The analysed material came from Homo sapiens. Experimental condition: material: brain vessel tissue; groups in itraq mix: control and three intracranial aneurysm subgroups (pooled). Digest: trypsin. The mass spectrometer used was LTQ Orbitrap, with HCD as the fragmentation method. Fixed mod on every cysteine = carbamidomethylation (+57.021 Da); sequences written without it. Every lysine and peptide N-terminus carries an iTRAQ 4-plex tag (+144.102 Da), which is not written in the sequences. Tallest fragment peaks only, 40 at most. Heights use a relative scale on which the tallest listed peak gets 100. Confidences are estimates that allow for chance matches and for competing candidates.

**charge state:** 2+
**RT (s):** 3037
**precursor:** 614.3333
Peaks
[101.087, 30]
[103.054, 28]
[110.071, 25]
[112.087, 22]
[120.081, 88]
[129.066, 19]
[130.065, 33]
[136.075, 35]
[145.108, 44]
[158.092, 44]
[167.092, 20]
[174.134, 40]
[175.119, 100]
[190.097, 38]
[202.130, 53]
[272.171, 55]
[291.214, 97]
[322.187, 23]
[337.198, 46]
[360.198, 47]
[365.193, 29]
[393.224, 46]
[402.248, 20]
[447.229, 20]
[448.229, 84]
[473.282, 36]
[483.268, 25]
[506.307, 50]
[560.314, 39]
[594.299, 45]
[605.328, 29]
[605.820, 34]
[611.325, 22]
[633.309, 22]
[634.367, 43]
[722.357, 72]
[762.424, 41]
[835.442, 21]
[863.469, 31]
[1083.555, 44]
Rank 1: GYTQQLAFR, probability 0.99
Chemical formula: C53[13C]3H86N15[15N]O15
Backbone bonds with an ion: 8 of 8
Ions assigned: 175.119: y1+ | 322.187: y2+ | 393.224: y3+ | 506.307: y4+ | 634.367: y5+ | 762.424: y6+ | 863.469: y7+ | 202.130: b1+ | 365.193: b2+ | 594.299: b4+ | 722.357: b5+ | 835.442: b6+ | 158.092: y1-NH3+ | 448.229: b3-H2O+ | 174.134: a1+ | 337.198: a2+ | 605.328: precursor-H2O++ | 605.820: precursor-NH3++ | 112.087: imm R-NH3 | 120.081: imm F | 136.075: imm Y | 145.108: cleaved tag